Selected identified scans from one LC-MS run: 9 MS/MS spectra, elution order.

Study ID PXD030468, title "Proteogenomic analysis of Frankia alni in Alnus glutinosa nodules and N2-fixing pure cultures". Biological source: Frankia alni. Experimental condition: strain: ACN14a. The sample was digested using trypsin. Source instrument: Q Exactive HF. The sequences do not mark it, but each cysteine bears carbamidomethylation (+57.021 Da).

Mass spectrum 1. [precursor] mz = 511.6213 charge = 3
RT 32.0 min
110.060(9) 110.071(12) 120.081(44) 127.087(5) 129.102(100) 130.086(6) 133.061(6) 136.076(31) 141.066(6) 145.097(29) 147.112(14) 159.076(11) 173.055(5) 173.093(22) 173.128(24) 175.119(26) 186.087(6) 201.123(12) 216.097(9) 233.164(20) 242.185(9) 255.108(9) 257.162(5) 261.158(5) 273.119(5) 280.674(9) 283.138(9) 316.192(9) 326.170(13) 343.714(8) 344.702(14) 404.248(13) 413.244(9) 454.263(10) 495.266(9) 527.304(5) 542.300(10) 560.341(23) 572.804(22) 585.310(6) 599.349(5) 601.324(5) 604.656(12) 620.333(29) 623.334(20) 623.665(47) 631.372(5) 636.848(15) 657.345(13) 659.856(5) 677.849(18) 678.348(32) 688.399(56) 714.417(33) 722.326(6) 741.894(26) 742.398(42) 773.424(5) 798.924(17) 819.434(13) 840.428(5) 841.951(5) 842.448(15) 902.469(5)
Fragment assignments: 147.11: y1 +K | 404.25: y3 +KE | 560.34: y5 +GV | 280.67: y5++ | 631.37: y6 +A | 316.19: y6++ | 688.40: y7 +G | 344.70: y7++ | 819.43: y8 +M | 572.80: y11++ +PDL | 636.85: y12++ +K | 261.16: b2 +FL | 601.32: b5 +KPD | 714.42: b6 +L | 902.47: b8 +MG | 129.10: y1-H2O | 130.09: y1-NH3 | 233.16: a2 | 186.09: internal GAG | 326.17: internal PDL | 454.26: internal LKPD | 120.08: immonium F
Candidate peptides:
1) FLKPDLMGAGVKEK, 99%

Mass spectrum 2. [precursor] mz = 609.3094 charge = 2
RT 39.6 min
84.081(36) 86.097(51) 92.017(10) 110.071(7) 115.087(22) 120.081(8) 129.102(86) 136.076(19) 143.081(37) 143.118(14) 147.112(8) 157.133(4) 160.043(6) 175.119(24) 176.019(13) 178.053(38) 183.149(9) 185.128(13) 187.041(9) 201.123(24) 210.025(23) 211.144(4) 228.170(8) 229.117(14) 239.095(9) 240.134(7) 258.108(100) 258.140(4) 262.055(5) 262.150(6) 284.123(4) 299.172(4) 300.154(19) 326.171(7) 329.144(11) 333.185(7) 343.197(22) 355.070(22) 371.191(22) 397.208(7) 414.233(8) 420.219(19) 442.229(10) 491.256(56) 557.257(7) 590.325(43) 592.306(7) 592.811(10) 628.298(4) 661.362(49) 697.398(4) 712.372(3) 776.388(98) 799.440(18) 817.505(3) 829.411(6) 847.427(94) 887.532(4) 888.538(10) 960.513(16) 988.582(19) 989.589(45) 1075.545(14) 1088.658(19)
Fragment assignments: 175.12: y1 +R | 262.15: y2 +S | 333.19: y3 +A | 420.22: y4 +S | 491.26: y5 +A | 590.33: y6 +V | 661.36: y7 +A | 776.39: y8 +D | 847.43: y9 +A | 960.51: y10 +L | 1075.55: y11 +D | 143.08: b2 +AA | 258.11: b3 +D | 371.19: b4 +L | 442.23: b5 +A | 557.26: b6 +D | 628.30: b7 +A | 829.41: y9-H2O | 115.09: a2 | 343.20: a4 | 414.23: a5 | 157.13: internal LA-CO | 185.13: internal LA | 201.12: internal DL-CO | 229.12: internal DL | 300.15: internal ADL | 86.10: immonium L/I
Candidate peptides:
1) AADLADAVASASR, 99%

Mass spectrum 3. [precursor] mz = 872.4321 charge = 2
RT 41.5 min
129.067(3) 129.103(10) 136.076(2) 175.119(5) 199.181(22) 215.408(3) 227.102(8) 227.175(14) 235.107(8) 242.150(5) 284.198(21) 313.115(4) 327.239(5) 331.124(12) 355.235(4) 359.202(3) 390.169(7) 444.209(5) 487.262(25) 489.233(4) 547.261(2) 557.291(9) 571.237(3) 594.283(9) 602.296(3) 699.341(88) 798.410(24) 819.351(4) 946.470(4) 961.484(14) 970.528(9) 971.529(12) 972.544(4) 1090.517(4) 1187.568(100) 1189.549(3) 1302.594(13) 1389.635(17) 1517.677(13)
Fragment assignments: 175.12: y1 +R | 359.20: y3 +SP | 487.26: y4 +Q | 602.30: y5 +D | 699.34: y6 +P | 798.41: y7 +V | 961.48: y8 +Y | 1090.52: y9 +E | 1187.57: y10 +P | 594.28: y10++ | 1302.59: y11 +D | 1389.64: y12 +S | 1517.68: y14 +GA | 227.18: b2 +LL | 284.20: b3 +G | 355.24: b4 +A | 557.29: b6 +SD | 199.18: a2 | 327.24: a4 | 129.07: internal GA | 227.10: internal PE | 242.15: internal LGA | 313.12: internal DQS-H2O | 331.12: internal DQS | 390.17: internal PEY | 489.23: internal PEYV | 136.08: immonium Y
Candidate peptides:
1) LLGASDPEYVPDQSPR, 99%

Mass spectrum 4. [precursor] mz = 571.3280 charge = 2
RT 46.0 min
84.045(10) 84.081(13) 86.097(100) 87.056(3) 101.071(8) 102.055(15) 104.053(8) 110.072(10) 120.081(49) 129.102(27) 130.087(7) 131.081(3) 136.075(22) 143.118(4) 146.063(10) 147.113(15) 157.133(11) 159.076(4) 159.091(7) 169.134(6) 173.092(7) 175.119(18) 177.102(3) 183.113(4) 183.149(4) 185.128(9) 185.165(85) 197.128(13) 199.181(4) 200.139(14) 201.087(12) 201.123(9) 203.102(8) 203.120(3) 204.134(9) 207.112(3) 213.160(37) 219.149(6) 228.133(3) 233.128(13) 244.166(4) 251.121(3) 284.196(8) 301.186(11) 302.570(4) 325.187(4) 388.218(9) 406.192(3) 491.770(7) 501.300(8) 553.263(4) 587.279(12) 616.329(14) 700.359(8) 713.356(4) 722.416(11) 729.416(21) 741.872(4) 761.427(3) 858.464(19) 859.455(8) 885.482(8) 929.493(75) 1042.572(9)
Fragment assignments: 147.11: y1 +K | 244.17: y2 +P | 301.19: y3 +G | 388.22: y4 +S | 501.30: y5 +L | 616.33: y6 +D | 729.42: y7 +L | 858.46: y8 +E | 929.49: y9 +A | 1042.57: y10 +L | 213.16: b2 +VL | 284.20: b3 +A | 129.10: y1-H2O | 130.09: y1-NH3 | 185.17: a2 | 157.13: internal LA-CO | 173.09: internal AE-CO | 183.11: internal LS-H2O | 185.13: internal LA | 201.09: internal AE | 201.12: internal LS | 84.05: immonium E-H2O | 84.08: immonium K-NH3 | 86.10: immonium L/I | 102.06: immonium E
Candidate peptides:
1) VLAELDLSGPK, 99%

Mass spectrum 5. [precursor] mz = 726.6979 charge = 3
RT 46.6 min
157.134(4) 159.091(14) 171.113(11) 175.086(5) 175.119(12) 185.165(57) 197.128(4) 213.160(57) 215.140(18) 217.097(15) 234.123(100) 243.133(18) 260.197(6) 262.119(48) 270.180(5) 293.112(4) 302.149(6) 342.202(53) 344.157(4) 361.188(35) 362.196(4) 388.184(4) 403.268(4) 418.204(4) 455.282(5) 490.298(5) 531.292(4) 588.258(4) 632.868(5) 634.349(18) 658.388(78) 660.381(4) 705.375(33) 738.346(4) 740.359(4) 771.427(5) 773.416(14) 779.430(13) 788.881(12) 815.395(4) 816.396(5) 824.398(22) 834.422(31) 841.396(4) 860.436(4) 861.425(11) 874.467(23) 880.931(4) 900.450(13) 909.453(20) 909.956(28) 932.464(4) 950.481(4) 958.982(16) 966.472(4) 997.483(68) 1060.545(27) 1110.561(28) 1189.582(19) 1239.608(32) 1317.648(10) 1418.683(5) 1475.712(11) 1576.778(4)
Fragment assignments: 403.27: y4 | 490.30: y5 +S | 658.39: y7 +PA | 773.42: y8 +D | 874.47: y9 +T | 1060.55: y10 +W | 1189.58: y11 +E | 1317.65: y12 +Q | 1418.68: y13 +T | 1475.71: y14 +G | 738.35: y14++ | 1576.78: y15 +T | 788.88: y15++ | 824.40: y16++ +A | 880.93: y17++ +L | 909.45: y18++ +G | 958.98: y19++ +V | 262.12: b2 +NF | 361.19: b3 +V | 418.20: b4 +G | 531.29: b5 +L | 815.40: y16-H2O++ | 900.45: y18-H2O++ | 950.48: y19-NH3++ | 344.16: b3-NH3 | 234.12: a2 | 171.11: internal GL | 270.18: internal VGL | 388.18: internal TGTQ | 159.09: immonium W | 909.96: y18++ iso1
Candidate peptides:
1) NFVGLATGTQEWTDPASGAKK, 99%

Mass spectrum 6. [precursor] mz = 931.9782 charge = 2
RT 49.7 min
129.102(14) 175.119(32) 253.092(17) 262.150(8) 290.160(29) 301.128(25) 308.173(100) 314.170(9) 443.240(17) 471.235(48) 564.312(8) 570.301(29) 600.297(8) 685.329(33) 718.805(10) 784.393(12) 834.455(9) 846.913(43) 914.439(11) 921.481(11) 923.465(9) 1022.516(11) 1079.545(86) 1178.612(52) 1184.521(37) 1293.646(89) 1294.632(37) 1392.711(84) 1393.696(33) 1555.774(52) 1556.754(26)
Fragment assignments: 175.12: y1 +R | 834.46: y8 | 921.48: y9 +S | 1022.52: y10 +T | 1079.55: y11 +G | 1178.61: y12 +V | 1293.65: y13 +D | 1392.71: y14 +V | 1555.77: y15 +Y | 846.91: y16++ +H | 308.17: b3 +GIH | 471.24: b4 +Y | 570.30: b5 +V | 685.33: b6 +D | 784.39: b7 +V | 290.16: b3-H2O | 443.24: a4 | 923.47: p-NH3++ | 301.13: internal HY | 314.17: internal VDV
Candidate peptides:
1) GIHYVDVGTSGGVFGLER, 99%

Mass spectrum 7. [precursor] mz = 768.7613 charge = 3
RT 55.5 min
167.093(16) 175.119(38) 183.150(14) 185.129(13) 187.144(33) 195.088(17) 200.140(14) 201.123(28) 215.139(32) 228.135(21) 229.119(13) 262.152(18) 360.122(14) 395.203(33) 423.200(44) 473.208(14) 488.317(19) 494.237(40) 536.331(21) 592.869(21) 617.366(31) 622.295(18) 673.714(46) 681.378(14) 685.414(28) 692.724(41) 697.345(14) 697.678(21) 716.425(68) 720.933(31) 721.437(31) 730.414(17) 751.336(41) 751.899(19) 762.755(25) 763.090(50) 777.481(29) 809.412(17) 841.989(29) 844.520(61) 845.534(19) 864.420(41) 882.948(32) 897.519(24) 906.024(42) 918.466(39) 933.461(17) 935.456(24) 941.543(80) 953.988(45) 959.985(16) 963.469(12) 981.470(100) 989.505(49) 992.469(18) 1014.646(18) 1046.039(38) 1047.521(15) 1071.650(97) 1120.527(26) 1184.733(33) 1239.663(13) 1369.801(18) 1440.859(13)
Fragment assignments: 175.12: y1 +R | 262.15: y2 +S | 488.32: y4 +LI | 617.37: y5 +E | 716.43: y6 +V | 844.52: y7 +K | 1014.65: y9 +GL | 1071.65: y10 +G | 536.33: y10++ | 1184.73: y11 +L | 592.87: y11++ | 1369.80: y13 +GQ | 685.41: y13++ | 1440.86: y14 +A | 720.93: y14++ | 777.48: y15++ +I | 841.99: y16++ +E | 906.02: y17++ +Q | 941.54: y18++ +A | 673.71: y19+++ +H | 692.72: y20+++ +G | 730.41: y21+++ +L | 229.12: b2 +DL | 423.20: b4 +GH | 494.24: b5 +A | 622.30: b6 +Q | 751.34: b7 +E | 864.42: b8 +I | 935.46: b9 +A | 992.47: b10 +G | 1120.53: b11 +Q | 897.52: y17-NH3++ | 201.12: a2 | 395.20: a4 | 762.76: p-H2O+++ | 763.09: p-NH3+++ | 167.09: internal GH-CO | 185.13: internal IA | 195.09: internal GH | 228.14: internal LGG | 721.44: y14++ iso1
Candidate peptides:
1) DLGHAQEIAGQLGGLKVELISR, 99%

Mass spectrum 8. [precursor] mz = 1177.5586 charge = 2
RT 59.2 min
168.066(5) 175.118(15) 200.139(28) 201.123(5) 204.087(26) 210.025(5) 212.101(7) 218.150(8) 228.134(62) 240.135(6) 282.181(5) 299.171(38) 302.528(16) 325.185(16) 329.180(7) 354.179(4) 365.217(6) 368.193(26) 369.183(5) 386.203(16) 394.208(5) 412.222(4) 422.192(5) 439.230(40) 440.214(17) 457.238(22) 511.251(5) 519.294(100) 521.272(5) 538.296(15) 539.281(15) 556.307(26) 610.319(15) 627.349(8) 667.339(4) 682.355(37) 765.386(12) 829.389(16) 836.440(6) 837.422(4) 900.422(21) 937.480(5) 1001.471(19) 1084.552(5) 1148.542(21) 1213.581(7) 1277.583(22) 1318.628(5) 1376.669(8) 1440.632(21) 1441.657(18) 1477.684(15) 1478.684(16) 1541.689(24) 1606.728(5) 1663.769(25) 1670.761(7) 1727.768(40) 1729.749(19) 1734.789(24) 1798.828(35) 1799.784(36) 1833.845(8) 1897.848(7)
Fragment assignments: 218.15: y2 +AK | 365.22: y3 +F | 519.29: y5 +PG | 682.36: y6 +Y | 829.39: y7 +M(ox) | 900.42: y8 +A | 1001.47: y9 +T | 1148.54: y10 +F | 1277.58: y11 +E | 1440.63: y12 +Y | 1541.69: y13 +T | 1670.76: y14 +E | 1727.77: y15 +G | 1798.83: y16 +A | 1897.85: y17 +V | 228.13: b2 +NL | 299.17: b3 +A | 386.20: b4 +S | 457.24: b5 +A | 556.31: b6 +V | 627.35: b7 +A | 201.12: y2-NH3 | 765.39: y7-CH4SO | 937.48: y9-CH4SO | 1213.58: y11-CH4SO | 1606.73: y14-CH4SO | 1663.77: y15-CH4SO | 1734.79: y16-CH4SO | 368.19: b4-H2O | 369.18: b4-NH3 | 439.23: b5-H2O | 440.21: b5-NH3 | 538.30: b6-H2O | 539.28: b6-NH3 | 610.32: b7-NH3 | 667.34: b8-NH3 | 200.14: a2 | 329.18: internal ASAV
Candidate peptides:
1) NLASAVAGETYEFTAM(ox)YPGFAK, 99%

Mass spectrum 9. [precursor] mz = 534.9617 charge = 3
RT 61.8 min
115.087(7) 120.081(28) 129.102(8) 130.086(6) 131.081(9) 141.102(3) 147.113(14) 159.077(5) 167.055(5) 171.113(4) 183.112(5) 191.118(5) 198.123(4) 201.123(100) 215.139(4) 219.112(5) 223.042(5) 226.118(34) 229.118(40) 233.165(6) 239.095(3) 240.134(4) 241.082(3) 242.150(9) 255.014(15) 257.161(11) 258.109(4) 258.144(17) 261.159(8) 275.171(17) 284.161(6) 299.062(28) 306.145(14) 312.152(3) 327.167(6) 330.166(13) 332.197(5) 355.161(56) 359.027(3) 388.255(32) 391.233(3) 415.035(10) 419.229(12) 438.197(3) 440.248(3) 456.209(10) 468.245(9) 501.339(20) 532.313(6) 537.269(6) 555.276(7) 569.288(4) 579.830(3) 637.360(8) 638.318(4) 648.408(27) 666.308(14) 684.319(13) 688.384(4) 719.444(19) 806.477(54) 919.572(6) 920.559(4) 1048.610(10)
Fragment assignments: 147.11: y1 +K | 275.17: y2 +Q | 388.26: y3 +L | 501.34: y4 +I | 648.41: y5 +F | 719.44: y6 +A | 806.48: y7 +S | 1048.61: y9 +EI | 637.36: y11++ +PQ | 229.12: b2 +DL | 330.17: b3 +T | 555.28: b5 +PQ | 684.32: b6 +E | 129.10: y1-H2O | 130.09: y1-NH3 | 257.16: y2-H2O | 258.14: y2-NH3 | 579.83: y10-H2O++ | 312.15: b3-H2O | 537.27: b5-H2O | 666.31: b6-H2O | 201.12: a2 | 131.08: internal SA-CO | 159.08: internal SA | 191.12: internal AF-CO | 198.12: internal PQ-CO | 215.14: internal LT | 219.11: internal AF | 226.12: internal PQ | 233.17: internal FI-CO | 242.15: internal LQ | 258.11: internal QE | 261.16: internal FI | 306.15: internal SAF | 327.17: internal TPQ | 332.20: internal AFI | 355.16: internal PQE | 419.23: internal ISAF | 440.25: internal LTPQ | 456.21: internal TPQE | 468.25: internal PQEI | 120.08: immonium F
Candidate peptides:
1) DLTPQEISAFILQK, 99%